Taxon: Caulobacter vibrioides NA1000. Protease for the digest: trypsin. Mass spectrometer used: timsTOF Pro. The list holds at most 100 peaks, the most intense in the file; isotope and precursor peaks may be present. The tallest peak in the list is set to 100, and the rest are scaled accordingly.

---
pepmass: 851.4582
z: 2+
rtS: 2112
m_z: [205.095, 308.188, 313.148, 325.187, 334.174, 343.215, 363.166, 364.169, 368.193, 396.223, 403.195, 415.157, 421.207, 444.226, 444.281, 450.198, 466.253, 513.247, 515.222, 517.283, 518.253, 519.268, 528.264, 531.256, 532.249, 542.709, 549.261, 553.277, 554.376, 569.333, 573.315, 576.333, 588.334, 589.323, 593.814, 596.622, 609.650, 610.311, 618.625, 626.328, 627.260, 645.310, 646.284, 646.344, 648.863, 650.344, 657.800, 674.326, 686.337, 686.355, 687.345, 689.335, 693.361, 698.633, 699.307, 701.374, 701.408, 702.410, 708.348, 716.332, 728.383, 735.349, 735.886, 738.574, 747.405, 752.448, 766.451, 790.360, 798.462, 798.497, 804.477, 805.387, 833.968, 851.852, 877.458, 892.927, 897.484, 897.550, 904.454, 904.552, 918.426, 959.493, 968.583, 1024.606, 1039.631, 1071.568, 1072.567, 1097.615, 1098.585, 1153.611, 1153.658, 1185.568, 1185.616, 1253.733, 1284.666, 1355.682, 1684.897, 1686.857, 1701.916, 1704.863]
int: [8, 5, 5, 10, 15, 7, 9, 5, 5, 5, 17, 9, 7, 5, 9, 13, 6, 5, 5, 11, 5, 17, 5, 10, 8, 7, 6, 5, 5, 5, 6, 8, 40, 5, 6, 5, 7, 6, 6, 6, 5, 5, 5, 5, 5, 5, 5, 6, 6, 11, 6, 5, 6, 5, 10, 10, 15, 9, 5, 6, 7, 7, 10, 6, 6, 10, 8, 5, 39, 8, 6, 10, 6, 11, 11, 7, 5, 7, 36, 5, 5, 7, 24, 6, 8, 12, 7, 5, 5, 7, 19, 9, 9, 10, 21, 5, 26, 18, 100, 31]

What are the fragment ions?
588.334 → y6
701.408 → y7
798.462 → y8
897.550 → y9
968.583 → y10
1039.631 → y11
1153.658 → y13
363.166 → b3
450.198 → b4
549.261 → b5
805.387 → b9
904.454 → b10
531.256 → b5-H2O
532.249 → b5-NH3
645.310 → b7-H2O
646.284 → b7-NH3
716.332 → b8-H2O
1701.916 → precursor
421.207 → int AYSV
702.410 → y7 isotope

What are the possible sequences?
1. QAYSVGGAAVPLPSASVK: confident, 99%